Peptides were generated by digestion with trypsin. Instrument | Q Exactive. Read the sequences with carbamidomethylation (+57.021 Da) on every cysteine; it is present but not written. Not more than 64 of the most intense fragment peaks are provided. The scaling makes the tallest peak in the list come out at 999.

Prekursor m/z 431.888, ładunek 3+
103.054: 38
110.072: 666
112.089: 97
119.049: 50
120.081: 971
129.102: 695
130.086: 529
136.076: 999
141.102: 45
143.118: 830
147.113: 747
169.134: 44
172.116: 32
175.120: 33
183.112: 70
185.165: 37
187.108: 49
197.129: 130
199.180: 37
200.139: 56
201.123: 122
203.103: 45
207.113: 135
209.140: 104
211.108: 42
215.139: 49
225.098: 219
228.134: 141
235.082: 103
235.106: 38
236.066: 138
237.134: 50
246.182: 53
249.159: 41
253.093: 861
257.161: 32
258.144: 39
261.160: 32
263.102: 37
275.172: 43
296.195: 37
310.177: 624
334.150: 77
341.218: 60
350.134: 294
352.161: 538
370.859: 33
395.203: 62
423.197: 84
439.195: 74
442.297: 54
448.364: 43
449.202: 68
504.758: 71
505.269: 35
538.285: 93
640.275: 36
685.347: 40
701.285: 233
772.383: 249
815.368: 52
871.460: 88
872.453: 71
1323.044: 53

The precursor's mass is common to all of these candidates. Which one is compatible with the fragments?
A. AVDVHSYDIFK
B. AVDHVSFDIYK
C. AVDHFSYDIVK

B (AVDHVSFDIYK). For the b and y ions, the match counts are 4 for A, 8 for B and 5 for C.

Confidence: 99%
Ions assigned: [(147.113, "y1"), (310.177, "y2"), (538.285, "y4"), (685.347, "y5"), (772.383, "y6"), (871.460, "y7"), (504.758, "y8^2"), (423.197, "b4"), (129.102, "y1-H2O"), (130.086, "y1-NH3"), (143.118, "a2"), (258.144, "a3"), (395.203, "a4"), (187.108, "internal VS"), (207.113, "internal SF-CO"), (209.140, "internal HV-CO"), (225.098, "internal DH-CO"), (235.106, "internal SF"), (237.134, "internal HV"), (253.093, "internal DH"), (263.102, "internal FD"), (350.134, "internal SFD"), (352.161, "internal VDH"), (439.195, "internal DHVS"), (449.202, "internal VSFD"), (110.072, "Imm-H"), (120.081, "Imm-F"), (136.076, "Imm-Y")]